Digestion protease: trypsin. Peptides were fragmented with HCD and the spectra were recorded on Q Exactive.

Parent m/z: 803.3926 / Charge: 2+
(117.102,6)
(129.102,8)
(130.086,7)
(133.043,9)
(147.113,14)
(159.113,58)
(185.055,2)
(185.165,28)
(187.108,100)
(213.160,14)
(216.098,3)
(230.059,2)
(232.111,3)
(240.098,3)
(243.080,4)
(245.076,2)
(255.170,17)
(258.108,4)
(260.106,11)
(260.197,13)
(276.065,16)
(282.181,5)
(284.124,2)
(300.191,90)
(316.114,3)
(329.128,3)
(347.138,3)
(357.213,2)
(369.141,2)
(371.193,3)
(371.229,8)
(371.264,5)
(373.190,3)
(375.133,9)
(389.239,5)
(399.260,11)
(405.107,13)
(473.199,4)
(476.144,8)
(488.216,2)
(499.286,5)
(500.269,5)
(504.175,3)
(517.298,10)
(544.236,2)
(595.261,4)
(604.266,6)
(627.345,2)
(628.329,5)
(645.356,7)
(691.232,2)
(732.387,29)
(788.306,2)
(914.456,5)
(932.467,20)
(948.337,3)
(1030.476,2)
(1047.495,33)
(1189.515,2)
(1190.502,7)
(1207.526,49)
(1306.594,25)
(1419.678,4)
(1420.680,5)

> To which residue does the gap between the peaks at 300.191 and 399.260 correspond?
A residue mass of 99.068, that of valine (V), matches the observed gap of 99.069.

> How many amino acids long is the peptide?
Residue count: 14.

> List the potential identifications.
SVIVC[Carbamidomethyl]DEASQQELK
Est. probability: 99%

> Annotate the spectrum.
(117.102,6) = none
(129.102,8) = y1-H2O
(130.086,7) = y1-NH3
(133.043,9) = imm(C(cam))
(147.113,14) = y1
(159.113,58) = a2
(185.055,2) = none
(185.165,28) = int(VI-CO)
(187.108,100) = b2
(213.160,14) = int(VI)
(216.098,3) = int(SQ)
(230.059,2) = none
(232.111,3) = int(VC[Carbamidomethyl]-CO)
(240.098,3) = int(QE-H2O)
(243.080,4) = none
(245.076,2) = int(DE)
(255.170,17) = none
(258.108,4) = int(QE)
(260.106,11) = int(VC[Carbamidomethyl])
(260.197,13) = y2
(276.065,16) = int(C[Carbamidomethyl]D)
(282.181,5) = b3-H2O
(284.124,2) = none
(300.191,90) = b3
(316.114,3) = int(DEA)
(329.128,3) = none
(347.138,3) = none
(357.213,2) = none
(369.141,2) = none
(371.193,3) = int(QEL)
(371.229,8) = y3-H2O
(371.264,5) = a4
(373.190,3) = int(IVC[Carbamidomethyl])
(375.133,9) = int(VC[Carbamidomethyl]D)
(389.239,5) = y3
(399.260,11) = b4
(405.107,13) = int(C[Carbamidomethyl]DE)
(473.199,4) = int(SQQE)
(476.144,8) = int(C[Carbamidomethyl]DEA)
(488.216,2) = int(IVC[Carbamidomethyl]D)
(499.286,5) = y4-H2O
(500.269,5) = y4-NH3
(504.175,3) = int(VC[Carbamidomethyl]DE)
(517.298,10) = y4
(544.236,2) = none
(595.261,4) = y10-H2O^2+
(604.266,6) = y10^2+
(627.345,2) = y5-H2O
(628.329,5) = y5-NH3
(645.356,7) = y5
(691.232,2) = none
(732.387,29) = y6
(788.306,2) = none
(914.456,5) = y8-H2O
(932.467,20) = y8
(948.337,3) = none
(1030.476,2) = y9-NH3
(1047.495,33) = y9
(1189.515,2) = y10-H2O
(1190.502,7) = y10-NH3
(1207.526,49) = y10
(1306.594,25) = y11
(1419.678,4) = y12
(1420.680,5) = y12 13C

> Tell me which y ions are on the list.
y1, y2, y3, y4, y5, y6, y8, y9, y10, y11 and y12.

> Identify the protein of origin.
Glucosamine-6-phosphate deaminase (nagB, B6EN78), residues 235 to 248.